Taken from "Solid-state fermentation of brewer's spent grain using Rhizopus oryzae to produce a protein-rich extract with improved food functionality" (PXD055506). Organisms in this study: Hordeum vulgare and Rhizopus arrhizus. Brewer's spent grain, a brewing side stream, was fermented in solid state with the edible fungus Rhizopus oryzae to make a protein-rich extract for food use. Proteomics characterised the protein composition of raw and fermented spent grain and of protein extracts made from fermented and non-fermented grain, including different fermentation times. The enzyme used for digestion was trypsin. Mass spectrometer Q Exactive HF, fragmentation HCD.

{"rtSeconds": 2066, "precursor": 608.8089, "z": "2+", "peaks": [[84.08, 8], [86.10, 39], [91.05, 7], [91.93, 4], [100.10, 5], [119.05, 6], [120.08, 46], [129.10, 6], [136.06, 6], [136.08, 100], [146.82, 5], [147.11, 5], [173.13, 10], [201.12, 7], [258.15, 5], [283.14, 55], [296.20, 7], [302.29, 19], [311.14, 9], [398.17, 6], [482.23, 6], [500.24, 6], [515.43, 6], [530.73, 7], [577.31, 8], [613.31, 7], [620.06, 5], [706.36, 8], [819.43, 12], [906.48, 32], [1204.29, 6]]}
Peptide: YFSLESTIEK
Confidence: confident, 99%
Alternatives: -
Mods: none | Elemental formula: C56H85N11O19 | Calculated monoisotopic mass: 1215.6023 Da | Precursor error: +0.8 ppm | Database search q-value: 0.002 | Organism: Rhizopus oryzae | Observed mass: 1215.603 Da | Residues whose order the peaks leave open: Y1-F2, S6-E9
Peak annotations:
147.11 y1+
577.31 y5+
706.36 y6+
819.43 y7+
906.48 y8+
311.14 b2+
398.17 b3+
129.10 y1-H2O+
258.15 y2-H2O+
283.14 a2+
173.13 internal SL-CO
201.12 internal SL
84.08 K-NH3 immonium
86.10 L/I immonium
120.08 F immonium
136.08 Y immonium